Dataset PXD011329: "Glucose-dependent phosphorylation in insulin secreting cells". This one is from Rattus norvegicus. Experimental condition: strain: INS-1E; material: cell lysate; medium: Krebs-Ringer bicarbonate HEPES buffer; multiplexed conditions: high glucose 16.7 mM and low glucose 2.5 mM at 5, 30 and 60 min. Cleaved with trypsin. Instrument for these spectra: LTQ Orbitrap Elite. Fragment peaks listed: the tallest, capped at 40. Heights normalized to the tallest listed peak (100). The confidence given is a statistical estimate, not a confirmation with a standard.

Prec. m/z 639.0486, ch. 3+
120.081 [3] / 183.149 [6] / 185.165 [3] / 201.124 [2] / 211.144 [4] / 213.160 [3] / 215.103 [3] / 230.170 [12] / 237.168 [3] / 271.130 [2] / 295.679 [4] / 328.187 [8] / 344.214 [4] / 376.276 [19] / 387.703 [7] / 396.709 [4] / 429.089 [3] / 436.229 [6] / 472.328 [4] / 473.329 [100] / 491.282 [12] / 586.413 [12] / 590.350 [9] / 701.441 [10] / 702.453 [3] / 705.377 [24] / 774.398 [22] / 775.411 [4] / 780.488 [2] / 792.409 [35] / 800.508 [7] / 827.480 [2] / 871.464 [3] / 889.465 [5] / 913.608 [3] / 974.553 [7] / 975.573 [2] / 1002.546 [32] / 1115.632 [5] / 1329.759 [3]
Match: [+229.1629]-NFVDSPIIVDIPK[+229.1629]
Confidence: 99%
Modifications: a TMT 6/10/11-plex tag on the N-terminus and a TMT 6/10/11-plex tag on K13
Formula: C84[13C]8H149N17[15N]2O24
Monoisotopic mass: 1914.1232 Da
Precursor mass error: +0.4 ppm
Explained intensity: 86%
From protein: Glucosylceramidase (Gba1, B2RYC9)
Residues the ladder does not order: none
Assignments:
120.081 [3] (immonium F) / 183.149 [6] (internal PI-28) / 185.165 [3] (internal IV-28) / 201.124 [2] (unassigned) / 211.144 [4] (internal PI) / 213.160 [3] (internal IV) / 215.103 [3] (internal VD) / 230.170 [12] (intact tag) / 237.168 [3] (y2^2) / 271.130 [2] (unassigned) / 295.679 [4] (unassigned) / 328.187 [8] (internal IVD) / 344.214 [4] (b1) / 376.276 [19] (y1) / 387.703 [7] (unassigned) / 396.709 [4] (unassigned) / 429.089 [3] (unassigned) / 436.229 [6] (unassigned) / 472.328 [4] (unassigned) / 473.329 [100] (y2) / 491.282 [12] (b2) / 586.413 [12] (y3) / 590.350 [9] (b3) / 701.441 [10] (y4) / 702.453 [3] (unassigned) / 705.377 [24] (b4) / 774.398 [22] (b5-18) / 775.411 [4] (unassigned) / 780.488 [2] (unassigned) / 792.409 [35] (b5) / 800.508 [7] (y5) / 827.480 [2] (unassigned) / 871.464 [3] (unassigned) / 889.465 [5] (b6) / 913.608 [3] (unassigned) / 974.553 [7] (a7) / 975.573 [2] (unassigned) / 1002.546 [32] (b7) / 1115.632 [5] (b8) / 1329.759 [3] (unassigned)